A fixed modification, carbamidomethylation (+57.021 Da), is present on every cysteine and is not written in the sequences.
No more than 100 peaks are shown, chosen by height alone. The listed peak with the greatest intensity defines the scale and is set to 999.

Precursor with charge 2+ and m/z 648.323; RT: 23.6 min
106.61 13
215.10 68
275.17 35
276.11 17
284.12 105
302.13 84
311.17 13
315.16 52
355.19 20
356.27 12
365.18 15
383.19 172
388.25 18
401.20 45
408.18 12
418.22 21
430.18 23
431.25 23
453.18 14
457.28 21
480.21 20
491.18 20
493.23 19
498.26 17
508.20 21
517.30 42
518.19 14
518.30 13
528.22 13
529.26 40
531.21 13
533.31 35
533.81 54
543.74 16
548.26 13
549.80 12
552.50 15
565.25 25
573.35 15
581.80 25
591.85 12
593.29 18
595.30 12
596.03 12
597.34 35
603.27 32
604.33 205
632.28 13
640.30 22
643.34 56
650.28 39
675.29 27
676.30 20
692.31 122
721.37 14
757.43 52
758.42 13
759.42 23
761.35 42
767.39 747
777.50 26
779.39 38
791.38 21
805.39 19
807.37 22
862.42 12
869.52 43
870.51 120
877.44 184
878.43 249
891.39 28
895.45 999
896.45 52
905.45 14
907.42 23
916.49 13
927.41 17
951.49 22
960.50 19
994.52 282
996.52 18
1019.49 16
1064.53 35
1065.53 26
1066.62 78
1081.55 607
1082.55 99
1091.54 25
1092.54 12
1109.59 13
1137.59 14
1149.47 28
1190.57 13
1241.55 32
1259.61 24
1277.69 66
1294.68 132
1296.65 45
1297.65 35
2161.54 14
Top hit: DVSVQYSEIAGK
Confidence in the match: 99%
Modifications: none; Theoretical neutral mass: 1294.6405 Da; Intensity explained: 71%; From protein: Alpha-glucosidase (PDIGIT_LOCUS14436, A0A9W4XZ35); Species: Periconia digitata; Measured neutral mass: 1294.631 Da; Residues whose order the peaks leave open: D1-V2, A10-K12
Fragment annotation: 215.10: b2, 275.17: y3, 284.12: b3-H2O, 302.13: b3, 315.16: internal SVQ, 383.19: b4-H2O, 388.25: y4, 401.20: b4, 493.23: internal YSEI, 508.20: internal QYSE, 517.30: y5, 518.30: y5 13C, 529.26: b5, 581.80: y11-H2O(2+), 604.33: y6, 675.29: b6-NH3, 676.30: b6-NH3 13C, 692.31: b6, 761.35: b7-H2O, 767.39: y7, 877.44: y8-H2O, 878.43: y8-NH3, 895.45: y8, 896.45: y8 13C, 994.52: y9, 1064.53: y10-NH3, 1065.53: y10-NH3 13C, 1081.55: y10, 1082.55: y10 13C

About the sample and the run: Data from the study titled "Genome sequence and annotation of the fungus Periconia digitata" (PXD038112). Biological source: Periconia digitata. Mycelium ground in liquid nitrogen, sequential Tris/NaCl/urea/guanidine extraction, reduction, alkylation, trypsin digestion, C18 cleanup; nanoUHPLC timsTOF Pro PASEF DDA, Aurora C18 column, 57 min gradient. Recorded for this sample: strain: Y3 (CNCM I-4278); material: mycelium. Peptides were produced with trypsin as the protease. Which instrument? timsTOF Pro.